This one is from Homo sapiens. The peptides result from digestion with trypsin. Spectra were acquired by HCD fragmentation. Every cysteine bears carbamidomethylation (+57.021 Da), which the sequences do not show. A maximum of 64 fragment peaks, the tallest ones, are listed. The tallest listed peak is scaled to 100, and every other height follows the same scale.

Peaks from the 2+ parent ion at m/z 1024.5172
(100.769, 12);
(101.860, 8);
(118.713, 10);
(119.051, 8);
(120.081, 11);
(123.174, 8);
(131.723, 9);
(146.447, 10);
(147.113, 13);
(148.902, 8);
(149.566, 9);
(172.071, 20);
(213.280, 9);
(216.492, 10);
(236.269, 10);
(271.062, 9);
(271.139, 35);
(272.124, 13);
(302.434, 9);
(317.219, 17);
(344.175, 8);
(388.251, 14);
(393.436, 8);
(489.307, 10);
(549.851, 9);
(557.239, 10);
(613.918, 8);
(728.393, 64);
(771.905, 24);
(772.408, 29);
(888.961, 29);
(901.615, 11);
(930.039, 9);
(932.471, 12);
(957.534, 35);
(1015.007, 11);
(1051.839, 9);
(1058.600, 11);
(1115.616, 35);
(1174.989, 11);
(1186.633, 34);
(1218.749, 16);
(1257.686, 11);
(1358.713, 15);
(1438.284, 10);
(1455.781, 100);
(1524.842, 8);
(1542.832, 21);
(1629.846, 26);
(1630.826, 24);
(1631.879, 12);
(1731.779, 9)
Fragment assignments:
y1 +K	147.11
y3 +GL	317.22
y4 +A	388.25
y5 +T	489.31
y9	957.53
y10 +T	1058.60
y11 +G	1115.62
y12 +A	1186.63
y13 +A	1257.69
y14 +T	1358.71
y15 +P	1455.78
y15(2+)	728.39
y16 +S	1542.83
y16(2+)	771.91
y17 +S	1629.85
y18(2+) +F	888.96
b3 +GN(deam)V	272.12
F immonium	120.08
y16(2+) isotope	772.41
Possible sequences:
  GN(deam)VFSSPTAAGTPNKETAGLK, 0.90
  GNVFSSPTAAGTPNKETAGLK selected as M+1, 0.10
Either deamidation, or the instrument picked a heavier isotope.
PTMs: deamidation on N2 | Chemical formula: C88H142N24O32 | Calculated mass: 2047.0222 Da | Precursor mass error: -1.1 ppm | Backbone bonds with an ion: 14 of 20 | Protein match: Caldesmon (CALD1, Q05682) | Protein positions: 719-739